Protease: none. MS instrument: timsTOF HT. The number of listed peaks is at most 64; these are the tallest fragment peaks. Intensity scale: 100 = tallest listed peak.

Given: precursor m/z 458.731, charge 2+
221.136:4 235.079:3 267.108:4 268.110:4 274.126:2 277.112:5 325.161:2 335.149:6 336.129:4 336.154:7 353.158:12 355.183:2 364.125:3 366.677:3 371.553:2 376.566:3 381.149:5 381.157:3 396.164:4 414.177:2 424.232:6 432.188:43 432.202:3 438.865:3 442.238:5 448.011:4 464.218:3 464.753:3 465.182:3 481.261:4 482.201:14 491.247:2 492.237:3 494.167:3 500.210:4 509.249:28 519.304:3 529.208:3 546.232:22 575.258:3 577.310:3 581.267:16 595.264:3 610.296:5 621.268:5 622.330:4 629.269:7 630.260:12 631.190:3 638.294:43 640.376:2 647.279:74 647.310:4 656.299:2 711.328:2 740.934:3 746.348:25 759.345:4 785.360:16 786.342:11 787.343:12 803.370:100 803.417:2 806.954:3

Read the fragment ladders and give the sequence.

Charge 2+ and m/z 458.731 put the neutral mass of the precursor at 915.447 Da.

y series, read from the C-terminus, starting from water plus a proton (19.018):
y? 432.188: +413.170 = an unread stretch
y? 546.232: +114.044 = N
y? 647.279: +101.047 = T
y? 746.348: +99.069 = V
y? 803.370: +57.022 = G
Gap from the last y ion to MH+: 113.08 = L/I

Sequence with mass gaps: LGVTN{413.170}. Mass does not tell L from I, so L stands for either.

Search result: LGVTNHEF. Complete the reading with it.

413.170 Da is HEF, whose residues add up to 413.170.
Peptide mass: 915.445 Da (calculated).

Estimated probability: 99%
Interpreted peaks: int HE = 267.108, int TNH-H2O = 335.149, int TNH = 353.158, int NHE = 381.149, y3-H2O = 414.177, y3 = 432.188, int TNHE = 482.201, y4-NH3 = 529.208, y4 = 546.232, b6 = 622.330, y5-H2O = 629.269, y5 = 647.279, y6 = 746.348, y7-H2O = 785.360, y7-NH3 = 786.342, y7 = 803.370